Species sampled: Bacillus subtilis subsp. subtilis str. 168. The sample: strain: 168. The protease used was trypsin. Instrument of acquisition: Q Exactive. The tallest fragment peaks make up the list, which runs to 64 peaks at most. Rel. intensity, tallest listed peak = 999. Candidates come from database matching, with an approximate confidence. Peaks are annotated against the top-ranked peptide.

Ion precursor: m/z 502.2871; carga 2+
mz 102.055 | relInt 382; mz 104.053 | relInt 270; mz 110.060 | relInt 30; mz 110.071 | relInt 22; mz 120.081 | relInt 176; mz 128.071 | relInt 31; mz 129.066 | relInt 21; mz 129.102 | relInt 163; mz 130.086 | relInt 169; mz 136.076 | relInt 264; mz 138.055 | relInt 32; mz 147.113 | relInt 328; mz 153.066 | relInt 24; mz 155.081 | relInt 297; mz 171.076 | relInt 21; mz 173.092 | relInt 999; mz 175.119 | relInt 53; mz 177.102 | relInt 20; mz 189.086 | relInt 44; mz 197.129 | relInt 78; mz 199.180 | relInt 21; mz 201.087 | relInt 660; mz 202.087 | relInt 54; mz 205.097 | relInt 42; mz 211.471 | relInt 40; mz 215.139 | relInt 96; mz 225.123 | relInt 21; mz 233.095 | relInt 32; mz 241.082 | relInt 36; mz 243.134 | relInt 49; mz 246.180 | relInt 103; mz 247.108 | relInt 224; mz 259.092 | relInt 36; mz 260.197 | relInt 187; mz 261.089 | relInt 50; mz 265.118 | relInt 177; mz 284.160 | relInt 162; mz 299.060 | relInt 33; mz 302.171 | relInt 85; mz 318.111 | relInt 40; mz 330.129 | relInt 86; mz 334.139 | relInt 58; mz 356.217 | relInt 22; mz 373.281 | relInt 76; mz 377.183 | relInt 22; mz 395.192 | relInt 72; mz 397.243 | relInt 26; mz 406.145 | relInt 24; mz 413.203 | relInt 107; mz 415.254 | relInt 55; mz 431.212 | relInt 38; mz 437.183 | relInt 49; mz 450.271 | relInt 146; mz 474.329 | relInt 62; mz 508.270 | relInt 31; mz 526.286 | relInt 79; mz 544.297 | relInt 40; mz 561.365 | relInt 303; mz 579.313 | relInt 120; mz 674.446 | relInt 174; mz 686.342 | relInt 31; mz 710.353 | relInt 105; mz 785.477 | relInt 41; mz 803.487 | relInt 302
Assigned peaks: {"102.055": "immonium E", "129.102": "y1-18", "130.086": "y1-17", "147.113": "y1", "171.076": "internal ST-18", "173.092": "a2", "189.086": "internal ST", "197.129": "internal TL-18", "201.087": "b2", "215.139": "internal TL", "225.123": "internal EI-18", "241.082": "internal EE-18", "243.134": "internal EI", "259.092": "internal EE", "260.197": "y2", "284.160": "internal IST-18", "302.171": "internal IST", "330.129": "b3", "373.281": "y3", "415.254": "internal ISTL", "431.212": "internal EIST", "474.329": "y4", "561.365": "y5", "674.446": "y6", "785.477": "y7-18", "803.487": "y7"}
Shortlist:
1. AEEISTLIK: 99%
Modifications: none
Chemical formula: C44H78N10O16
Theoretical neutral mass: 1002.5597 Da
Precursor error: -0.1 ppm
Share of listed intensity explained: 61%
Cleavages seen: 7 of 8
Taxon: Bacillus subtilis
Measured neutral mass: 1002.560 Da